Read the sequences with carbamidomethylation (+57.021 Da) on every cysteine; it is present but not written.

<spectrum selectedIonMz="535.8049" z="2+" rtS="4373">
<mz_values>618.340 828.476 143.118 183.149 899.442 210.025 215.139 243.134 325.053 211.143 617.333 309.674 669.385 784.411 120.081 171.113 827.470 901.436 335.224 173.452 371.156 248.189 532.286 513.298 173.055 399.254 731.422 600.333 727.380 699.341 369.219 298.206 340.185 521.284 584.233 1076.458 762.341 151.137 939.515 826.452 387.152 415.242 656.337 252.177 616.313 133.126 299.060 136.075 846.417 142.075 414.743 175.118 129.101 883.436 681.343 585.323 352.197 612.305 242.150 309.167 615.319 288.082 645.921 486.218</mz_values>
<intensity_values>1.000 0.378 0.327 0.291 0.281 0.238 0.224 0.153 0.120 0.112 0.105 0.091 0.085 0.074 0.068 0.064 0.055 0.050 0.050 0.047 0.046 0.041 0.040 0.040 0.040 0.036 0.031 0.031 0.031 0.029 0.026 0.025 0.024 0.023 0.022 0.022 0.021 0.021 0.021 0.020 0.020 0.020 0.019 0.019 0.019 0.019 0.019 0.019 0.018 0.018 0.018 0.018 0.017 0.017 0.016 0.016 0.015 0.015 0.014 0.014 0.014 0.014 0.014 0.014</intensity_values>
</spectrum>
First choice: IEPIPGESPK[+4.0251] 99%
Calculated monoisotopic mass: 1069.5957 Da
Precursor mass error: -0.5 ppm
Matched intensity: 54%
Bonds covered: 7 of 9
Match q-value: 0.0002
From protein: Eukaryotic translation initiation factor 5B (EIF5B, O60841)
Observed mass: 1069.595 Da
Residues the ladder does not order: I1-E2, G6-E7
Annotation:
133.126  y1-H2O
151.137  y1
183.149  int(PI-CO)
211.143  int(PI)
215.139  a2
243.134  b2
248.189  y2
309.674  y6++
335.224  y3
340.185  b3
371.156  int(PGES)
414.743  y8++
521.284  y5
600.333  y6-H2O
618.340  y6
731.422  y7
828.476  y8
939.515  y9-H2O

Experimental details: Sample species: Homo sapiens. Conditions of this sample: strain: HEK293T; material: cells; extract: FLAG pull-down of PP7-tagged RNA. The peptides come from proteins digested with trypsin. Acquired on Orbitrap Fusion with HCD.